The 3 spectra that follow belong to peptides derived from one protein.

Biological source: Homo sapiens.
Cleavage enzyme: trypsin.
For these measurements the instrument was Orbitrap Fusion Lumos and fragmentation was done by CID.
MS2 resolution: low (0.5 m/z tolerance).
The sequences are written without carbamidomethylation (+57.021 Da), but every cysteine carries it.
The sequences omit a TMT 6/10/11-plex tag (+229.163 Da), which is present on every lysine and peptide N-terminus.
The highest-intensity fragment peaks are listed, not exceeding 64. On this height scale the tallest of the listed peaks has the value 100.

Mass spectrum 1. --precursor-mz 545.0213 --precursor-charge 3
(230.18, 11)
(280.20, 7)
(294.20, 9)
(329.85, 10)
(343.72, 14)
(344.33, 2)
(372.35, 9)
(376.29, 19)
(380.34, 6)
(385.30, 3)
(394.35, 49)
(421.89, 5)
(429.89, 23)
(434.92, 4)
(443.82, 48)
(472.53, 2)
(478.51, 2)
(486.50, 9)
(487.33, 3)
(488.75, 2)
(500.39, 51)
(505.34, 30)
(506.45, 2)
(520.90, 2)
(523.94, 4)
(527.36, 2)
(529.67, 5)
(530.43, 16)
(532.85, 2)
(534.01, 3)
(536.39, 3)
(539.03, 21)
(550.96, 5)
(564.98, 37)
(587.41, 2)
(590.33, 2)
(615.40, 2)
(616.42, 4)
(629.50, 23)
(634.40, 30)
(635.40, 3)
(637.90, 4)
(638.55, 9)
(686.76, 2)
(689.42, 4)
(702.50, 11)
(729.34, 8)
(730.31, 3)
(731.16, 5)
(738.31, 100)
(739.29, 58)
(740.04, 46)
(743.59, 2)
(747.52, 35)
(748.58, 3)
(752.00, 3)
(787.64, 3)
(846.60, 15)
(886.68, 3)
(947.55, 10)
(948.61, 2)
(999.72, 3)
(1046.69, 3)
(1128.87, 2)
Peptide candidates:
  KVTVLEEK [almost certain, 99%]
Fragment matches:
b1^2+	294.20
b2^2+	343.72
y1	376.29
b3^2+	394.35
b4-H2O^2+	434.92
b4^2+	443.82
b5^2+	500.39
y2	505.34
y2 isotope	506.45
y7^2+	523.94
precursor-H2O^3+	539.03
b6^2+	564.98
b1	587.41
y3-H2O	616.42
b7^2+	629.50
y3	634.40
y3 isotope	635.40
y4	747.52
y4 isotope	748.58
b3	787.64
y5	846.60
b4	886.68
y6	947.55
y6 isotope	948.61
b5	999.72
y7	1046.69
b6	1128.87

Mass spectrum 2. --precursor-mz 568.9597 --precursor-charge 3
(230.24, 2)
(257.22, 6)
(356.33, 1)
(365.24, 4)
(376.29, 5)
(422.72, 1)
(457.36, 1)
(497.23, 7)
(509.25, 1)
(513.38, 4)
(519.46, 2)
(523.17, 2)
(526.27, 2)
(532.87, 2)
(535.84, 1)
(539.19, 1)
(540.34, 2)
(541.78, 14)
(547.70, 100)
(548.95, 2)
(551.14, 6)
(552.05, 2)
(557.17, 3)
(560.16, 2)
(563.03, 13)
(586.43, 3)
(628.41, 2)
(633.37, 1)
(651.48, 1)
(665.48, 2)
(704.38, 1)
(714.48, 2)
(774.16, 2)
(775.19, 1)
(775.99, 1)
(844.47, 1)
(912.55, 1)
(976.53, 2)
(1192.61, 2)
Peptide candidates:
  NIEQM[Oxidation]DTDHK [almost certain, 99%]
Fragment matches:
y2^2+	257.22
y4^2+	365.24
y1	376.29
y2	513.38
precursor-H2O^3+	563.03
b3	586.43
b9^2+	665.48
b4	714.48
b6	976.53
b8	1192.61

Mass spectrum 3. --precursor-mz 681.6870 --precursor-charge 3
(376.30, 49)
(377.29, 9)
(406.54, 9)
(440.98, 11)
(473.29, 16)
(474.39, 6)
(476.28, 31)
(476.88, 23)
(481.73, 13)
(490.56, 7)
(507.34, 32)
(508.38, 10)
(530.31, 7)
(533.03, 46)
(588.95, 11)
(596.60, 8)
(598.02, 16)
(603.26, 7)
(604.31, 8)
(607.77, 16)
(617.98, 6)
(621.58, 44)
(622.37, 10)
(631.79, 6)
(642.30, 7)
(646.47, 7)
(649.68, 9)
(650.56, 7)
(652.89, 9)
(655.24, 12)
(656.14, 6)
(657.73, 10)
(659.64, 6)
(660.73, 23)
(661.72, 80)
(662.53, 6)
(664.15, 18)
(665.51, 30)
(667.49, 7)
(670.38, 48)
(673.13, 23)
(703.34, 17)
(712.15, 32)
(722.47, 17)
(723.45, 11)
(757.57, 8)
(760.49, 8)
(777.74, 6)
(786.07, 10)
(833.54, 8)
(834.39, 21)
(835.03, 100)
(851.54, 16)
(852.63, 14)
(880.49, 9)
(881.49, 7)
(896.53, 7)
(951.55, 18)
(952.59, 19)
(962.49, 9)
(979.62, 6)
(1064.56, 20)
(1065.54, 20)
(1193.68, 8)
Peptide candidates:
  ETEYQALQETNMK [almost certain, 99%]
Fragment matches:
y1	376.30
y1 isotope	377.29
b6^2+	476.28
y6^2+	490.56
y2	507.34
y2 isotope	508.38
b7^2+	533.03
y3	621.58
y9^2+	646.47
b9^2+	661.72
b10^2+	712.15
y4	722.47
y5-H2O	833.54
y5	851.54
b5	880.49
b5 isotope	881.49
b6	951.55
y6	979.62
b7	1064.56

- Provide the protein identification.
  Thyroid receptor-interacting protein 11 (TRIP11, Q15643).